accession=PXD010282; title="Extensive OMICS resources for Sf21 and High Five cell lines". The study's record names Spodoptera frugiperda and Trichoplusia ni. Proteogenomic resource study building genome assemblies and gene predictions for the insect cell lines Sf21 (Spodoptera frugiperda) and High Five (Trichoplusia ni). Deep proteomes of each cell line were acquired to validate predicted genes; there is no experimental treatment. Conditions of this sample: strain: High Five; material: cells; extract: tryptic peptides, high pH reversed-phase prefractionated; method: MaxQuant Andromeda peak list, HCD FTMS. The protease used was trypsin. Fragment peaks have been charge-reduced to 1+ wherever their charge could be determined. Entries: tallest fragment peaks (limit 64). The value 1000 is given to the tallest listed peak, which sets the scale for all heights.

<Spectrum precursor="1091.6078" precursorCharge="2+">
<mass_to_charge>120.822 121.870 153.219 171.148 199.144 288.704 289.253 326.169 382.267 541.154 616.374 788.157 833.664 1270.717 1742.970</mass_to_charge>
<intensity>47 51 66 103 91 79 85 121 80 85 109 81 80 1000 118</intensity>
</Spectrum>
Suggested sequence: VVLETEQIGAAVLQDLSLQR
Reliability: toss-up, 60%
Peak identities:
- 1270.717: y12
- 616.374: y5
- 171.148: a2
- 199.144: b2